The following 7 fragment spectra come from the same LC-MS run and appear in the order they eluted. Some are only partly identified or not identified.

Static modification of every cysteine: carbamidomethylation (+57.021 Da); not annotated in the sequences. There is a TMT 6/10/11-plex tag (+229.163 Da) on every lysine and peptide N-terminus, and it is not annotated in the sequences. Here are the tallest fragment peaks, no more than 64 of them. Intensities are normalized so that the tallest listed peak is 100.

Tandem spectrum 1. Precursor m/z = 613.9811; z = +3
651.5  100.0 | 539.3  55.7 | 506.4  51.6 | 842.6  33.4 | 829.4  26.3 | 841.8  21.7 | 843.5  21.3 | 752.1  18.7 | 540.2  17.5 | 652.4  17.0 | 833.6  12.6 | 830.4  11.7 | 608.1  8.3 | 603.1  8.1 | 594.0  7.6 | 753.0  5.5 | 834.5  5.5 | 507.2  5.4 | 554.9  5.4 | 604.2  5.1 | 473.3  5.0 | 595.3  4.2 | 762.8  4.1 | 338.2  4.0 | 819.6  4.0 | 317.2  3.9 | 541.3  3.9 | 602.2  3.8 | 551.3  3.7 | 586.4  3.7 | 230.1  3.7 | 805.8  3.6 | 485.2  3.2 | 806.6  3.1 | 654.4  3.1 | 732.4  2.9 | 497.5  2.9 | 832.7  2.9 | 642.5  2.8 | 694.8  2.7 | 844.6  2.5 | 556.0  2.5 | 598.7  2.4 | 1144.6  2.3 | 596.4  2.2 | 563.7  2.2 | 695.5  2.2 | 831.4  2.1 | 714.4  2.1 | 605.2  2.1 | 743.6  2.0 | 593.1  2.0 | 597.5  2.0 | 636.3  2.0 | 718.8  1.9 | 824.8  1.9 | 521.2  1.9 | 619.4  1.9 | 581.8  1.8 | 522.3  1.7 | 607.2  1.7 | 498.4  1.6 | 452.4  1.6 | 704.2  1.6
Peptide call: SSFYDKN[Deamidated]SNYR
Posterior probability: 99%
Ion assignments:
651.5,b(7)²⁺
539.3,y(4)
506.4,y(6)²⁺
829.4,b(5)
752.1,b(9)²⁺
540.2,y(4) iso1
833.6,b(10)²⁺
830.4,b(5) iso1
608.1,parent-H2O³⁺
594.0,b(6)²⁺
338.2,y(2)
317.2,b(1)
551.3,b(3)
654.4,y(5)
714.4,b(4)

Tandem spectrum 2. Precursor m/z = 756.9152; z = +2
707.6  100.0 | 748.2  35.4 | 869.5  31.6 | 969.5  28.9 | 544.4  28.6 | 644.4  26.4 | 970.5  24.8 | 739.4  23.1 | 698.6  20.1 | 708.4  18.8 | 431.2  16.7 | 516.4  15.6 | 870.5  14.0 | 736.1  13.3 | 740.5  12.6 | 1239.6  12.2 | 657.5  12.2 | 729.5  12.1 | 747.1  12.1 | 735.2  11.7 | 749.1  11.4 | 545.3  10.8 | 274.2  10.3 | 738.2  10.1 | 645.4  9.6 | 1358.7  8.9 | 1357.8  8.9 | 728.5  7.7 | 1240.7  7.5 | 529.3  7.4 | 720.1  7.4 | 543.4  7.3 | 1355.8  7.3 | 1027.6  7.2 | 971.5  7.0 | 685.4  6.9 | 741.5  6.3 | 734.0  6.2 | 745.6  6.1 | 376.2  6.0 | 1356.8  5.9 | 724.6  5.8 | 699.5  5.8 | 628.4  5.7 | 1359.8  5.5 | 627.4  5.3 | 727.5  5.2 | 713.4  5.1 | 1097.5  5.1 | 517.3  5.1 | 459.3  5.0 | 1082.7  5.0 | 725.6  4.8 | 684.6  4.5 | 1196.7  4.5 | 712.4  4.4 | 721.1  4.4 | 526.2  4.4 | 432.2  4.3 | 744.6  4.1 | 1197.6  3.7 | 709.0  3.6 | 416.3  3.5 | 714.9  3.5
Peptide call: SNLPVETGPDRV
Posterior probability: 99%
Ion assignments:
748.2,parent-H2O²⁺
869.5,b(6)
969.5,y(9)
544.4,b(3)
644.4,y(6)
698.6,b(11)²⁺
431.2,b(2)
516.4,a(3)
870.5,b(6) iso1
740.5,b(5)
1239.6,b(10)
545.3,b(3) iso1
274.2,y(2)
645.4,y(6) iso1
1240.7,b(10) iso1
543.4,y(5)
1027.6,b(8)
741.5,b(5) iso1
1082.7,y(10)
1196.7,y(11)
712.4,a(5)
432.2,b(2) iso1
1197.6,y(11) iso1

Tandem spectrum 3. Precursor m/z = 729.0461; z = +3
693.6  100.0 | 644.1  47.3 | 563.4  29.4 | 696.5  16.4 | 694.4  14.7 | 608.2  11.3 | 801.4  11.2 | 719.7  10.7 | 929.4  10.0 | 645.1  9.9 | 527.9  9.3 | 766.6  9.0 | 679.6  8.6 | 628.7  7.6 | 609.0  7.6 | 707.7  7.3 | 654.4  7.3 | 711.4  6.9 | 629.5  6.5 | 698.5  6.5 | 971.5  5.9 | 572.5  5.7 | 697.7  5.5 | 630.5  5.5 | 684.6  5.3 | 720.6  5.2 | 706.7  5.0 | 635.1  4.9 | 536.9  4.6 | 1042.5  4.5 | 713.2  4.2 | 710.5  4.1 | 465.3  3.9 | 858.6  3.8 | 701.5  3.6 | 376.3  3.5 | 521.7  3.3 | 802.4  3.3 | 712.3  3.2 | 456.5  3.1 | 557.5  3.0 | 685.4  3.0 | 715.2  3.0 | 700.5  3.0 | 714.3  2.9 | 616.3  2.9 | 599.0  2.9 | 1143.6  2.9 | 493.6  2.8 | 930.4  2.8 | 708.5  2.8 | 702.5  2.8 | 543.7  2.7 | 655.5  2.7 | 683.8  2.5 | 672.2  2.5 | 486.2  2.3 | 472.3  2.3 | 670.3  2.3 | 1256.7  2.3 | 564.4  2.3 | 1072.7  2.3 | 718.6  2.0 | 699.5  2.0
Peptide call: VAGTDQGITALQM[Oxidation]DM[Dioxidation]K
Posterior probability: 40%
Ion assignments:
563.4,b(10)-H2O²⁺
608.2,y(8)²⁺
801.4,y(4) or b(6)
929.4,y(5)
527.9,b(9)-H2O²⁺
766.6,b(13)²⁺
654.4,y(3)
971.5,b(8)
536.9,b(9)²⁺
1042.5,y(6)
858.6,b(7)
376.3,y(1)
521.7,y(6)²⁺
1143.6,b(10)
930.4,y(5) iso1
655.5,y(3) iso1
486.2,b(8)²⁺
1256.7,b(11)

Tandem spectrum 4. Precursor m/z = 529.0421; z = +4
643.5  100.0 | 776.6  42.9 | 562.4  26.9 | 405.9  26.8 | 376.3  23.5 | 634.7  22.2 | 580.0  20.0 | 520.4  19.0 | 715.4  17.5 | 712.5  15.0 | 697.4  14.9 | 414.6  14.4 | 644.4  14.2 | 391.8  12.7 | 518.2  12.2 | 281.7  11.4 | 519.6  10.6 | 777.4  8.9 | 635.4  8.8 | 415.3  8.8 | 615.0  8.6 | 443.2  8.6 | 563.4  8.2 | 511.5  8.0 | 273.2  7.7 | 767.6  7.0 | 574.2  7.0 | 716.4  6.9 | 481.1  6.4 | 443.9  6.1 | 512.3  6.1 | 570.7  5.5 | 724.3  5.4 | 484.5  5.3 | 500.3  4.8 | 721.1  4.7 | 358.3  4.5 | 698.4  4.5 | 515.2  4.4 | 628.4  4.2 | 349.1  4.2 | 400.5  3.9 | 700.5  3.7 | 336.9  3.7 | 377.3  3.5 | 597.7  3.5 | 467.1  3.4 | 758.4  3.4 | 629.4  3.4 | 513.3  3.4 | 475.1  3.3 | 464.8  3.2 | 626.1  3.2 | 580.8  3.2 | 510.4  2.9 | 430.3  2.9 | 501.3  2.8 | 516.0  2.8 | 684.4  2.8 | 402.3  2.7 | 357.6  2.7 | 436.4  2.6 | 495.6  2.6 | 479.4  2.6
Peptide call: AVLDSIGATHGN[Deamidated]GQWK
Posterior probability: 90%
Ion assignments:
643.5,y(10)²⁺
776.6,b(14)²⁺
562.4,y(2)
376.3,y(1)
520.4,b(9)-H2O²⁺
715.4,b(5)
712.5,b(13)²⁺
697.4,b(5)-H2O
281.7,y(2)²⁺
615.0,y(9)²⁺
563.4,y(2) iso1
273.2,a(1)
716.4,b(5) iso1
698.4,b(5)-H2O iso1
628.4,b(4)
377.3,y(1) iso1

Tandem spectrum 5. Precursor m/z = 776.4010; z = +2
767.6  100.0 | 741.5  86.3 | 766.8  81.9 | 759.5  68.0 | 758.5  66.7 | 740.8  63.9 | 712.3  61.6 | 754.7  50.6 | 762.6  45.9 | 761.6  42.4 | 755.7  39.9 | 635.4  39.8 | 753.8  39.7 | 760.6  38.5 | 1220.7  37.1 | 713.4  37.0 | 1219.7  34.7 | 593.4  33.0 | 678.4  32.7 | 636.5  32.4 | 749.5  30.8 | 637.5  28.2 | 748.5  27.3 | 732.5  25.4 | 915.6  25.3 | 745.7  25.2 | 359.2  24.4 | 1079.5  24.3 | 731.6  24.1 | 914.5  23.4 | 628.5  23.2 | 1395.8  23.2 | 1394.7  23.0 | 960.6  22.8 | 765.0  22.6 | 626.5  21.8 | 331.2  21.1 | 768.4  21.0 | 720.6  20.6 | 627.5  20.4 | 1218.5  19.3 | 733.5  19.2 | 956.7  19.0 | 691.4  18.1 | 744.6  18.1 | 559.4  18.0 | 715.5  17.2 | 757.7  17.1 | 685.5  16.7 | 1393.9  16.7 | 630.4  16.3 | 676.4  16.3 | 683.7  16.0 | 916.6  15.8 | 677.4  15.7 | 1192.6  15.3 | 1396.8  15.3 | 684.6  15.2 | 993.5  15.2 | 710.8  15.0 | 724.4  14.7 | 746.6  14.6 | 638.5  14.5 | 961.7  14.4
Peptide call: unassigned

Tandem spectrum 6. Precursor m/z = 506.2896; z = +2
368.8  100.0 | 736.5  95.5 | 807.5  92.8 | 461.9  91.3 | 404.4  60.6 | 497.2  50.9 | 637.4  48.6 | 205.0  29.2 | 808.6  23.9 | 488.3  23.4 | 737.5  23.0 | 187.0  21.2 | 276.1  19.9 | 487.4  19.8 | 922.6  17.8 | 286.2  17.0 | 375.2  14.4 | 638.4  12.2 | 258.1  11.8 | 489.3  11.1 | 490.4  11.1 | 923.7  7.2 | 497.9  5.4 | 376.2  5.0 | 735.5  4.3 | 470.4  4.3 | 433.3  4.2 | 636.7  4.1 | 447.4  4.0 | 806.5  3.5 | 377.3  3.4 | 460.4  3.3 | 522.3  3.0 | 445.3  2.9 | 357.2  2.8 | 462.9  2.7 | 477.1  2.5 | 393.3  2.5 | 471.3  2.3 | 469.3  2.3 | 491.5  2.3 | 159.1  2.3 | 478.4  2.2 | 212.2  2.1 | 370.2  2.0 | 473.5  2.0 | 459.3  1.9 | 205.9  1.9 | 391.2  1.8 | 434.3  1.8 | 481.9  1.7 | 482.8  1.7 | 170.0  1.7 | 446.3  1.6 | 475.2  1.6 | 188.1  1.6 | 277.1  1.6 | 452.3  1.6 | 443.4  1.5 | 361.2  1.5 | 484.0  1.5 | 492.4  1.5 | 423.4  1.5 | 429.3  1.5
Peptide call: FLFVADA
Posterior probability: 99%
Ion assignments:
736.5,b(4)
807.5,b(5)
497.2,parent-H2O²⁺
637.4,b(3)
205.0,y(2)
808.6,b(5) iso1
737.5,b(4) iso1
276.1,y(3)
922.6,b(6)
375.2,y(4)
638.4,b(3) iso1
258.1,y(3)-H2O
490.4,b(2)
923.7,b(6) iso1
376.2,y(4) iso1
522.3,y(5)
357.2,y(4)-H2O
491.5,b(2) iso1

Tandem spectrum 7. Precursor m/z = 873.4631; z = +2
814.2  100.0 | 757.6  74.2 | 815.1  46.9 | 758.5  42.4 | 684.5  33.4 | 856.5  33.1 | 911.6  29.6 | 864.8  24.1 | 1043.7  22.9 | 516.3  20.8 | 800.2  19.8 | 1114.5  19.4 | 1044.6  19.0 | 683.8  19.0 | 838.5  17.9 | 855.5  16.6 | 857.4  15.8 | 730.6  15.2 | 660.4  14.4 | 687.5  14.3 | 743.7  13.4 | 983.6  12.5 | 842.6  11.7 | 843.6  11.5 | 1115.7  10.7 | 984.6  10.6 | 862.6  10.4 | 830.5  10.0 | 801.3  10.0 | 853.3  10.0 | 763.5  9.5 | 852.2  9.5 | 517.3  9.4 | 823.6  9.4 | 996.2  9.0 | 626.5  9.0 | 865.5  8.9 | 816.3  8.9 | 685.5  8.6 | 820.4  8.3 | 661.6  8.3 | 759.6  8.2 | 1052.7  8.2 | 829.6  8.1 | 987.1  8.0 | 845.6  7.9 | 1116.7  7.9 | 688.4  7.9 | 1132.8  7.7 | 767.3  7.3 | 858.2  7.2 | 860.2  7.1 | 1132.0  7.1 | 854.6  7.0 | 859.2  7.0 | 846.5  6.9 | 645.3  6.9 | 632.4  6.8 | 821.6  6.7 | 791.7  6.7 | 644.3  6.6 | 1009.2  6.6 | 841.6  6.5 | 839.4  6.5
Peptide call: ELGMPIIMHDFLT
Posterior probability: 95%
Ion assignments:
814.2,b(12)²⁺
757.6,b(5)
758.5,b(5) iso1
864.8,parent-H2O²⁺
1114.5,b(8)
660.4,b(4)
983.6,b(7)
1115.7,b(8) iso1
763.5,y(6)

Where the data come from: The specimen is from Synechococcus elongatus PCC 7942 = FACHB-805. Experimental condition: strain: PCC 7942; time: dawn; extract: soluble supernatant fraction. Protease: trypsin. The measurements used Orbitrap Fusion Lumos as the mass spectrometer and CID for fragmentation. Fragment masses are of low resolution, good to about 0.5 m/z.